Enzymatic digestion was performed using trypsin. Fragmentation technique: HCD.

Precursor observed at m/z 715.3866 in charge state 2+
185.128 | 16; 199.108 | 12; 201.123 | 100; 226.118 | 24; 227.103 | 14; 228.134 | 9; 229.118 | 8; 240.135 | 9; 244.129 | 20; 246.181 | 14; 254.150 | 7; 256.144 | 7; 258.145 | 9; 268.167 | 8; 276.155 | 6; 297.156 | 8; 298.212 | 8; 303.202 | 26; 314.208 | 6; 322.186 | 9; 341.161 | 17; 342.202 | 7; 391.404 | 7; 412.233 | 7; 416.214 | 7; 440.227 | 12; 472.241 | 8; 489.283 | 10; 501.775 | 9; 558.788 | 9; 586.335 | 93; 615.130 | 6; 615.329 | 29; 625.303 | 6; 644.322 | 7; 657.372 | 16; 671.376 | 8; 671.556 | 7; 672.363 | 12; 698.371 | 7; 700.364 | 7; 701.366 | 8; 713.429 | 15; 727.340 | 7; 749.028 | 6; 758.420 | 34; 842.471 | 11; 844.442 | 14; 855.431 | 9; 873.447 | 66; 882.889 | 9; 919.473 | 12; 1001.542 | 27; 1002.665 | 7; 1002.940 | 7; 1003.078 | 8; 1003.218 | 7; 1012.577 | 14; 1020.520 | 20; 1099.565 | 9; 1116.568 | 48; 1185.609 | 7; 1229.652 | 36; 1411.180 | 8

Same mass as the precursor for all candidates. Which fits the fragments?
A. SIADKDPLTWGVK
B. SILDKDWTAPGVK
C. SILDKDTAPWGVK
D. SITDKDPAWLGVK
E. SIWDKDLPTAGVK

The answer is C, SILDKDTAPWGVK.

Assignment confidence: 99%
What each peak is: 201.123 -> b2, 229.118 -> int. LD, 244.129 -> int. DK, 246.181 -> y2, 303.202 -> y3, 314.208 -> b3, 341.161 -> int. PWG, 342.202 -> int. ILD, 416.214 -> int. KDTA, 440.227 -> int. PWGV, 472.241 -> int. LDKD, 489.283 -> y4, 558.788 -> y10++, 586.335 -> y5, 615.329 -> y11++, 657.372 -> y6, 672.363 -> b6, 758.420 -> y7, 844.442 -> b8, 855.431 -> y8-H2O, 873.447 -> y8, 1001.542 -> y9, 1116.568 -> y10, 1229.652 -> y11